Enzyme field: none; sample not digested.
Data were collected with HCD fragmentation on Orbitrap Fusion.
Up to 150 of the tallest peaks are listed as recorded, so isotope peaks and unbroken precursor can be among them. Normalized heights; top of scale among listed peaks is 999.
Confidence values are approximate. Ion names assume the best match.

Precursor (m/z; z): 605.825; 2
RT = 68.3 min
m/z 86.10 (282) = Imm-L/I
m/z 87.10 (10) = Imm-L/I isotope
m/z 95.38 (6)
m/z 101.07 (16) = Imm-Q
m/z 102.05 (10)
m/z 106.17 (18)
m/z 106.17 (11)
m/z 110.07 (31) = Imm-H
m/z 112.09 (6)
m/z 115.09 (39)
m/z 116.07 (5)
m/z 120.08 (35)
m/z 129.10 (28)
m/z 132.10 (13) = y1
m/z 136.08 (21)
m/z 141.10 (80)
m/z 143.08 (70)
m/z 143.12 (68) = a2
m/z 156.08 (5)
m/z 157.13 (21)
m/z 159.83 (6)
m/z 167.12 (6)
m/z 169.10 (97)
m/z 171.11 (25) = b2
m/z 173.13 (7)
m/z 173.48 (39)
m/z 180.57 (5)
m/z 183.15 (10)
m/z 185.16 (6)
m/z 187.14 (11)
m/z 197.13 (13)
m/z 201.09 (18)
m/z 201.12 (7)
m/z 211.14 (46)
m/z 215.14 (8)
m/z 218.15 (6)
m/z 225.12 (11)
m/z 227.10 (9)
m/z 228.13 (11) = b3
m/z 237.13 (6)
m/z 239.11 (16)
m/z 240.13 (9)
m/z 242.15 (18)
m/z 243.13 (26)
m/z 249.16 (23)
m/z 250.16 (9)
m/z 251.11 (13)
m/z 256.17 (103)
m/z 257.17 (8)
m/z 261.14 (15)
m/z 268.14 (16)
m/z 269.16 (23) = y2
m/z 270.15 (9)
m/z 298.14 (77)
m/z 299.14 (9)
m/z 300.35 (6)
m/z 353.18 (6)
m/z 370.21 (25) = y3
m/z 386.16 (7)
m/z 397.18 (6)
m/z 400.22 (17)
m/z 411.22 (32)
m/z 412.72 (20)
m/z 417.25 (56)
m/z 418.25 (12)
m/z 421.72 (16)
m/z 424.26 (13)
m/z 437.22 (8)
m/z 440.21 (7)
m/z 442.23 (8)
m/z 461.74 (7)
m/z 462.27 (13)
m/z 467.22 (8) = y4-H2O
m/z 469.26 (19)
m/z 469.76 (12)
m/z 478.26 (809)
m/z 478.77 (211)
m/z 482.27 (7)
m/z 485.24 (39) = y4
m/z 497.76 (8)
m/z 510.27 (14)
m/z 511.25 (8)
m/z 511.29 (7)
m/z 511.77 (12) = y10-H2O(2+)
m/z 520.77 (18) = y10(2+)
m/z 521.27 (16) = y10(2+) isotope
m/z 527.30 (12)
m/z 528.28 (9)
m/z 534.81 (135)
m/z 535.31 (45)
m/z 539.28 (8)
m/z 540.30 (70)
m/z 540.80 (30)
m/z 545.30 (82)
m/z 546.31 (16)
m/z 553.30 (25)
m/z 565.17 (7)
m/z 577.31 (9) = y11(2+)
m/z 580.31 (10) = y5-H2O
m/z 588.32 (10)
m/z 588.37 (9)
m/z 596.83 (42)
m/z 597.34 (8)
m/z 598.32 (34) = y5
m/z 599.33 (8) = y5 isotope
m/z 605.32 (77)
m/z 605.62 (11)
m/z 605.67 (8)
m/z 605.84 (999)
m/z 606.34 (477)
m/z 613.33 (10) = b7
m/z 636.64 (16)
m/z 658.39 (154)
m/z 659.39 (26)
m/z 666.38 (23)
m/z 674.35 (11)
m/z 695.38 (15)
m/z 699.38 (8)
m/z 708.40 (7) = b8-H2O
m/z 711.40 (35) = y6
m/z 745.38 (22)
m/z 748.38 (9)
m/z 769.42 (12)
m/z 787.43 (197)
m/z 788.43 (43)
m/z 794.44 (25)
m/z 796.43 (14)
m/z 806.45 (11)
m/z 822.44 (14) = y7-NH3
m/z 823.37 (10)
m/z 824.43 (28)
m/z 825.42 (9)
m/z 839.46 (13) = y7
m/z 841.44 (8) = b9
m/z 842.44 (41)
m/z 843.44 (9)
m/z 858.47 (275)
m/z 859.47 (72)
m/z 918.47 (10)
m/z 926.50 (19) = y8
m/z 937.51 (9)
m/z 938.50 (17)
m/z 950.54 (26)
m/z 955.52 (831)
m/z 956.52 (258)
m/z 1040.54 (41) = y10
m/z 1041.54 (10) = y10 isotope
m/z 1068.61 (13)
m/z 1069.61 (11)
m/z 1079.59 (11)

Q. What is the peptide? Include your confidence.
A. GLGGSQLIDTHL
Certainty: 0.99
Likely co-fragmented peptide: AALPAELQREL, charge 2, m/z 605.84; its peaks: 143.08 (b2); 256.17 (b3); 261.14 (y2); 417.25 (y3); 424.26 (b5); 545.30 (y4); 553.30 (b6); 658.39 (y5); 666.38 (b7); 787.43 (y6); 794.44 (b8); 858.47 (y7); 950.54 (b9); 955.52 (y8); 1068.61 (y9); 1079.59 (b10)